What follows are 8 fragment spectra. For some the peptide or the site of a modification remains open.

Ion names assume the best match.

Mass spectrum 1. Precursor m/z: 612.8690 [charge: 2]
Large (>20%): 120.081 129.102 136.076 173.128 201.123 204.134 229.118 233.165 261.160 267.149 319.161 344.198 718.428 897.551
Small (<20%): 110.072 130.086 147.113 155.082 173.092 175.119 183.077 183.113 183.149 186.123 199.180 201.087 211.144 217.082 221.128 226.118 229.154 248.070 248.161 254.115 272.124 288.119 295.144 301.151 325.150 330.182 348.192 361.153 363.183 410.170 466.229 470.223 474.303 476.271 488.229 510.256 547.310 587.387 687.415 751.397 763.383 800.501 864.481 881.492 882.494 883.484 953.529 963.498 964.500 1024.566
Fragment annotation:
897.55  y8
229.12  b2
201.12  a2
687.42  y6
175.12  y1
800.50  y7
Best hit: VEVPLSQALLR, 0.99
Formula: C55H97N15O16
Theoretical neutral mass: 1223.7238 Da
Backbone bonds with an ion: 5 of 10
Stretches of unproven order: V1-E2, S6-L10

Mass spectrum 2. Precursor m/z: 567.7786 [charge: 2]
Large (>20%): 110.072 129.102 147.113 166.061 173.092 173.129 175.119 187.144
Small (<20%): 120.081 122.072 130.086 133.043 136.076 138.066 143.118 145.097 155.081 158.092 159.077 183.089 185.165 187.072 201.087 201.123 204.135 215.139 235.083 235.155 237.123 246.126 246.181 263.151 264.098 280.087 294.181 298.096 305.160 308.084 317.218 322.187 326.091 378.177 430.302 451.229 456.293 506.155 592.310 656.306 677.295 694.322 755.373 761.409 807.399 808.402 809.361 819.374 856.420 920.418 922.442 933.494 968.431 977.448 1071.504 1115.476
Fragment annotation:
187.14  a2
147.11  y1
129.10  y1-H2O
215.14  b2
130.09  y1-NH3
856.42  y7-CH4SO
136.08  imm(Y)
120.08  imm(F)
592.31  y5-CH4SO
656.31  y5
755.37  y6-CH4SO
294.18  y2
920.42  y7
819.37  y6
Best hit: TLTYTNM(ox)FK, 0.99
Formula: C51H79N11O16S
Theoretical neutral mass: 1133.5427 Da
Backbone bonds with an ion: 5 of 8
Stretches of unproven order: T1-L2, T5-M7

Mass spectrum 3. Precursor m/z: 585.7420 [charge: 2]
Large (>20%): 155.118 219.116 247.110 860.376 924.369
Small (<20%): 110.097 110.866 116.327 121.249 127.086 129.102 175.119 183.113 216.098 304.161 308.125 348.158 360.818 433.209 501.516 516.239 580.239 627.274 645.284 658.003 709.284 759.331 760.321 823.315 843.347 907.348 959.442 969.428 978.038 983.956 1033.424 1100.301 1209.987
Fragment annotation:
219.12  a2
860.38  y7-CH4SO
924.37  y7
247.11  b2
759.33  y6-CH4SO
175.12  y1
304.16  y2
516.24  y4-CH4SO
645.28  y5-CH4SO
183.11  b2-CH4SO
823.32  y6
580.24  y4
348.16  b3
959.44  y8-CH4SO
433.21  y3
907.35  y7-NH3
709.28  y5
216.10  TN internal
Best hit: M(ox)VTNEM(ox)EER, 0.99
Formula: C44H75N13O20S2
Theoretical neutral mass: 1169.4693 Da
Backbone bonds with an ion: 7 of 8
Stretches of unproven order: M1-V2

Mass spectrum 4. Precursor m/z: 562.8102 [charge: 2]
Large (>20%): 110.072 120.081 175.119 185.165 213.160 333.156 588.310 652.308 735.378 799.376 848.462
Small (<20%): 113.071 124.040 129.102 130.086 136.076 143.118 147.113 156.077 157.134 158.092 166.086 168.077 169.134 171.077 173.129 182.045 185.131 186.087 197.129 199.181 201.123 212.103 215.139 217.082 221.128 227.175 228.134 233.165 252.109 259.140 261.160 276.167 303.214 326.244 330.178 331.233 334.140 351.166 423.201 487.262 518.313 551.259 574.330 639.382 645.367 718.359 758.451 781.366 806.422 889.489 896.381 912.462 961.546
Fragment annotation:
185.17  a2
213.16  b2
735.38  y6-CH4SO
848.46  y7-CH4SO
799.38  y6
120.08  imm(F)
588.31  y5-CH4SO
652.31  y5
175.12  y1
199.18  LI-CO internal
912.46  y7
233.17  IF-CO internal
781.37  y6-H2O
551.26  y4
227.18  LI internal
487.26  y4-CH4SO
158.09  y1-NH3
326.24  b3
261.16  IF internal
961.55  y8-CH4SO
276.17  y2
423.20  y3
259.14  y2-NH3
Best hit: VLIFTQM(ox)TR, 0.99
Formula: C50H85N13O14S
Theoretical neutral mass: 1123.6060 Da
Backbone bonds with an ion: 7 of 8
Stretches of unproven order: V1-L2

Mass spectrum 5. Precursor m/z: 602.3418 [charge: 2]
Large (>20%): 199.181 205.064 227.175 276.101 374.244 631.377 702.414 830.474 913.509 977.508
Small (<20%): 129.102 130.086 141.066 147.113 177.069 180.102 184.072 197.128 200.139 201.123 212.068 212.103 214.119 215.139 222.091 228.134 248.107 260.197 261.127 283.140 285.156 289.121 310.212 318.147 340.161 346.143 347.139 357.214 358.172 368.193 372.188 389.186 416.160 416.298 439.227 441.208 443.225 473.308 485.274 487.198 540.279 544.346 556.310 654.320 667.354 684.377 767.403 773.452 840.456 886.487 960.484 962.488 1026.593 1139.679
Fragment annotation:
199.18  a2
913.51  y10-CH4SO
830.47  y9
702.41  y7
227.18  b2
205.06  M(ox)G internal
374.24  y3
631.38  y6
977.51  y10
276.10  M(ox)GA internal
473.31  y4
147.11  y1
544.35  y5
773.45  y8
357.21  y3-NH3
260.20  y2
129.10  y1-H2O
130.09  y1-NH3
960.48  y10-NH3
261.13  IM(ox) internal
347.14  M(ox)GAA internal
177.07  M(ox)G-CO internal
318.15  IM(ox)G internal
1026.59  y11-CH4SO
214.12  VN internal
389.19  IM(ox)GA internal
285.16  AVN internal
200.14  NL-CO internal
310.21  b3-CH4SO
228.13  NL internal
372.19  SAVN internal
Best hit: LIM(ox)GAASAVNLK, 0.99
Formula: C52H94N14O16S
Theoretical neutral mass: 1202.6693 Da
Backbone bonds with an ion: 10 of 11
Stretches of unproven order: none

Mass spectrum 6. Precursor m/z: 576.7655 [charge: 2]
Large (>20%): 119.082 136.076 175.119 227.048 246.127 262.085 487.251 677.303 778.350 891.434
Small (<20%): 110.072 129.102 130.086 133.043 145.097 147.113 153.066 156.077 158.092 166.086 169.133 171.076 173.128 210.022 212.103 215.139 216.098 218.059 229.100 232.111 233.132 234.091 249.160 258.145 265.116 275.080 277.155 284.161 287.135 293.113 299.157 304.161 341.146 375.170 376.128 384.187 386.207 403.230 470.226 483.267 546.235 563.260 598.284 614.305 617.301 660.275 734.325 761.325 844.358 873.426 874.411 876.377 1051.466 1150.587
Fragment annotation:
136.08  imm(Y)
487.25  y4
249.16  a2
129.10  y1-H2O
876.38  y7
147.11  y1
277.16  b2
258.15  y2-H2O
130.09  y1-NH3
598.28  y5-H2O
470.23  y4-NH3
Best hit: IYEMEPNEK, 0.90
Formula: C50H77N11O18S
Theoretical neutral mass: 1151.5169 Da
Backbone bonds with an ion: 3 of 8
Stretches of unproven order: I1-Y2, E3-E5, P6-E8

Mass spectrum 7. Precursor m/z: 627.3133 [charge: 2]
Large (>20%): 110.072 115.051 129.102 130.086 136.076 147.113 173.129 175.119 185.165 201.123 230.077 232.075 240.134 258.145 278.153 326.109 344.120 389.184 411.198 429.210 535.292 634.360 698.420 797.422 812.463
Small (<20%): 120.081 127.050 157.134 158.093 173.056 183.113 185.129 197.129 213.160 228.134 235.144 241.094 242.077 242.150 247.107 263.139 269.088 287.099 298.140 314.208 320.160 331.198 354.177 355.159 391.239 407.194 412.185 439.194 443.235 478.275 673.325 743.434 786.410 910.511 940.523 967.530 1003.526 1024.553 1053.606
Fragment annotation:
797.42  y7
535.29  y5
173.13  SI-CO internal
230.08  b3
278.15  y2
136.08  imm(Y)
147.11  y1
634.36  y6
201.12  SI internal
129.10  y1-H2O
115.05  b2
240.13  GSI-H2O internal
326.11  b5-H2O
389.18  GSIM internal
344.12  b5
130.09  y1-NH3
258.15  GSI internal
173.06  GD internal
228.13  GGI internal
263.14  YV internal
269.09  b4-H2O
391.24  y3
183.11  SI-H2O internal
287.10  b4
478.28  y4
407.19  YVGS internal
235.14  YV-CO internal
439.19  b6-H2O
910.51  y8
1024.55  y10
967.53  y9
320.16  YVG internal
Best hit: GGDGGIYVGSIMK, 0.99
Formula: C54H88N14O18S
Theoretical neutral mass: 1252.6122 Da
Backbone bonds with an ion: 11 of 12
Stretches of unproven order: none

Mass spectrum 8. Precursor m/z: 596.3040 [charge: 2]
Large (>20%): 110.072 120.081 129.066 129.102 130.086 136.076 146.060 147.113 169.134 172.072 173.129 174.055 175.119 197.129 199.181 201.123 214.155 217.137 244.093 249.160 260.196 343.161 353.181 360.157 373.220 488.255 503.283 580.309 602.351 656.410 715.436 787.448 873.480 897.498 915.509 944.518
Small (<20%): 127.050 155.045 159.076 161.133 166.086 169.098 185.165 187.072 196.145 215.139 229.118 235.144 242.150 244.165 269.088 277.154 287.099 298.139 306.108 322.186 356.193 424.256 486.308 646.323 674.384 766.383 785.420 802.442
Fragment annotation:
129.10  a2
175.12  y1
120.08  imm(F)
322.19  y2
646.32  y5-H2O
Best hit: GVLEENDIFR, 0.60 / something else, 0.40

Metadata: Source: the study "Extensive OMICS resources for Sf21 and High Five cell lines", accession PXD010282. The study's record names Spodoptera frugiperda and Trichoplusia ni. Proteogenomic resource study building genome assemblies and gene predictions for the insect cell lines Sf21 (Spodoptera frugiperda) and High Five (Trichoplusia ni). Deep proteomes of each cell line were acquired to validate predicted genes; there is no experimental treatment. The peptides result from digestion with trypsin. The peak lists were processed by MaxQuant, which moves fragments of known charge to their 1+ m/z.